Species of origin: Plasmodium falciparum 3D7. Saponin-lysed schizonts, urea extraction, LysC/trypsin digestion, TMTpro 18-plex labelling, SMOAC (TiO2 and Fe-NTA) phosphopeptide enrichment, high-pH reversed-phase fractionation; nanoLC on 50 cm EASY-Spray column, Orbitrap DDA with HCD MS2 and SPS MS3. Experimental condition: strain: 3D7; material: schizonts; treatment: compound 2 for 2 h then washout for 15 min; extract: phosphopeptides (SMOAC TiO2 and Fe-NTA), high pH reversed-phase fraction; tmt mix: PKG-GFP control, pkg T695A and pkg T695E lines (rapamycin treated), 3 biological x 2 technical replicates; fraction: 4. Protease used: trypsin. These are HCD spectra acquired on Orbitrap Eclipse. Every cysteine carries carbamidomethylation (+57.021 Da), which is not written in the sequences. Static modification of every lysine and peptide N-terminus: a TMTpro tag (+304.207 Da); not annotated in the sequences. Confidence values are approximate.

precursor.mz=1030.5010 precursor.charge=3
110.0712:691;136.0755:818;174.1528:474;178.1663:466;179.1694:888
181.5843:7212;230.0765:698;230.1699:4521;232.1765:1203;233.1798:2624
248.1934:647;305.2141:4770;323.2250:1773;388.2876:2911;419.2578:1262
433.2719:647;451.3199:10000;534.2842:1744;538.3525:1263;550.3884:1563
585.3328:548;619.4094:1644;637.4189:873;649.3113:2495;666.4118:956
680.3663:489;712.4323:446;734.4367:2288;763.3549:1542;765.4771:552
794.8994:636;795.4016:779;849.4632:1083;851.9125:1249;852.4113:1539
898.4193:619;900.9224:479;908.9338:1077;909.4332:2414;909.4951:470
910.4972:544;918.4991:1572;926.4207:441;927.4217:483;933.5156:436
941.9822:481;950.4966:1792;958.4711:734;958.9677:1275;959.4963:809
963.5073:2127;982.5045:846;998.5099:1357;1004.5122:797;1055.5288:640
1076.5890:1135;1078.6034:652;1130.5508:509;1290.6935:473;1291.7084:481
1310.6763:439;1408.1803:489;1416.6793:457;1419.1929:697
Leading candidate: NDDNYKNDDNVINDDS(ph)VK, probability 99%
Modified residues: phosphorylation on S16 | Elemental formula: C108[13C]21H205N28[15N]6O50P | Monoisotopic mass: 3088.4808 Da | Explained intensity: 45% | Source protein: Probable cytosolic iron-sulfur protein assembly protein CIAO1 homolog (PF3D7_1209400, Q8I5V5) | Residues: 252-269 | Protein's organism: Plasmodium falciparum | Precursor neutral mass: 3088.481 Da | Order not fixed by the main ion series: K6-D9, I12-S16
Fragment matches:
136.08  Y immonium
305.21  intact tag
419.26  b1
451.32  y1
534.28  b2
550.39  y2
619.41  y3-H3PO4
649.31  b3
734.44  y4-H3PO4
763.35  b4
849.46  y5-H3PO4
851.91  b9++
852.41  b9++ isotope
898.42  a5
908.93  b10++
926.42  b5
927.42  b5 isotope
958.47  b11++
958.97  b11++ isotope
963.51  y6-H3PO4
1076.59  y7-H3PO4